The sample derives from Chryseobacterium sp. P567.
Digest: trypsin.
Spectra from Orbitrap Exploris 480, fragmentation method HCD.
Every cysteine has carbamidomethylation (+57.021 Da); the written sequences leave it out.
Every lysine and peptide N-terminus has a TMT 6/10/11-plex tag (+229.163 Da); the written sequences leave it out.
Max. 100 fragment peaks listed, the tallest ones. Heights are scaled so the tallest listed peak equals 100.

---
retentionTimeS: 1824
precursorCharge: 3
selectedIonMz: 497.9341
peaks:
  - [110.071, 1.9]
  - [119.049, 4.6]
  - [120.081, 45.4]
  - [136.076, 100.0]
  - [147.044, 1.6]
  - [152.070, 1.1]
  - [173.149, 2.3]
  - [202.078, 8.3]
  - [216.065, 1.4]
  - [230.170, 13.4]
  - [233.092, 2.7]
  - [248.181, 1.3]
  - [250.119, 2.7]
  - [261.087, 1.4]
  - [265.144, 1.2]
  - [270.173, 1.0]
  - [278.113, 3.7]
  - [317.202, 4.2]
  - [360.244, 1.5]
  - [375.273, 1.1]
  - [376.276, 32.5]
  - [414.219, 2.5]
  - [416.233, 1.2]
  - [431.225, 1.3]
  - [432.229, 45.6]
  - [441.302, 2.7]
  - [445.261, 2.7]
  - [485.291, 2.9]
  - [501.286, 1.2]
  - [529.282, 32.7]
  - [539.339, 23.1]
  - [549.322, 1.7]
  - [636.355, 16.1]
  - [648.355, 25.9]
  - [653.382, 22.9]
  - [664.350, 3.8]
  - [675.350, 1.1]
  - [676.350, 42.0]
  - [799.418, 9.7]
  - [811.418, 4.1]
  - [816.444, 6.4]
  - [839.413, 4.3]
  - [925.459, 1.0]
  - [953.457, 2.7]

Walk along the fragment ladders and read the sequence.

Converting the precursor at m/z 497.9341 (3+) to neutral mass gives 1490.780 Da.

The y series goes from the C-terminus, and its starting value is water plus a proton (19.018):
y1 376.276: +357.258 = K(+229.16)
y2 539.339: +163.063 = Y
y3 653.382: +114.043 = N
y4 816.444: +163.062 = Y
The last y ion falls 675.34 short of MH+, which corresponds to a stretch of undetermined residues

b series, N-terminal residue first, counted from a proton (1.007):
b1 317.202: +316.195 = S with the terminal +229.16
b2 432.229: +115.027 = D
b3 529.282: +97.053 = P
b4 676.350: +147.068 = F
b5 839.413: +163.063 = Y
b6 953.457: +114.044 = N
Difference between MH+ less water and the last b ion: 520.32 = a gap that may be K(+229.16) + Y (this step gives no order)

The peptide SDPFYNYK is the match, with a theoretical mass of 1490.781 Da.

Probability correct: 99%
Labelled peaks:
- 136.08: Imm-Y
- 432.23: b2
- 120.08: Imm-F
- 676.35: b4
- 529.28: b3
- 376.28: y1
- 648.36: a4
- 539.34: y2
- 653.38: y3
- 636.36: y3-17
- 230.17: whole tag
- 799.42: y4-17
- 816.44: y4
- 839.41: b5
- 317.20: b1
- 811.42: a5
- 278.11: internal YN
- 953.46: b6
- 250.12: internal YN-28
- 414.22: b2-18
- 501.29: a3
- 270.17: y2^2
- 925.46: a6